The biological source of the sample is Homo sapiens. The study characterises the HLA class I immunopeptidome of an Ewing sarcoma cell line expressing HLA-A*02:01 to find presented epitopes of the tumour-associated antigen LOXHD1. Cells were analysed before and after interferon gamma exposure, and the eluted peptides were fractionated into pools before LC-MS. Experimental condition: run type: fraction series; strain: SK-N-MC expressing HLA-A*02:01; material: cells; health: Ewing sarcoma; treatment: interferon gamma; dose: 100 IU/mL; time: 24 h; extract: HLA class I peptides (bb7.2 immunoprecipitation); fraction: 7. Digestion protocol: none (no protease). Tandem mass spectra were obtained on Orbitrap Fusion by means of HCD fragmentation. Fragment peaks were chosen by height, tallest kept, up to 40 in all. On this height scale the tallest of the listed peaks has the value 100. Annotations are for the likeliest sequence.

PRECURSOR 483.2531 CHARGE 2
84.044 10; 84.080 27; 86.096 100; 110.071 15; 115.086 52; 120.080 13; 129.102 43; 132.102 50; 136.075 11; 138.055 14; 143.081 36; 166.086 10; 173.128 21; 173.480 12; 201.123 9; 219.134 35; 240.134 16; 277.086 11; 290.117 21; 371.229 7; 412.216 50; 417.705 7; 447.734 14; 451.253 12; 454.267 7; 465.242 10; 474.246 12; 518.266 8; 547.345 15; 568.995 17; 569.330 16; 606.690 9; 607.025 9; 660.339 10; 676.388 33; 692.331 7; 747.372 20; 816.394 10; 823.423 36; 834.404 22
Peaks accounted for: [(132.102, "y1"), (219.134, "y2"), (547.345, "y5"), (676.388, "y6"), (823.423, "y7"), (412.216, "y7(2+)"), (447.734, "y8(2+)"), (143.081, "b2"), (290.117, "b3"), (660.339, "b6"), (747.372, "b7"), (834.404, "b8"), (417.705, "b8(2+)"), (201.123, "y2-H2O"), (816.394, "b8-H2O"), (115.086, "a2"), (451.253, "precursor-CH4SO(2+)"), (474.246, "precursor-H2O(2+)"), (277.086, "internal-M[+15.9949]E"), (371.229, "internal-EKL"), (518.266, "internal-M[+15.9949]EKL"), (84.044, "imm. E-H2O"), (84.080, "imm. K-NH3"), (86.096, "imm. L/I")]
Proposed peptides:
1) AAM[+15.9949]EKLSSI	0.99
Modified residues: oxidation on M3
Chemical formula: C40H72N10O15S
Precursor mass error: +1.8 ppm
Share of listed intensity explained: 73%
Bond coverage: 7 of 8
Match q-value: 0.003
Protein's organism: Homo sapiens
Order taken from the database: K5-L6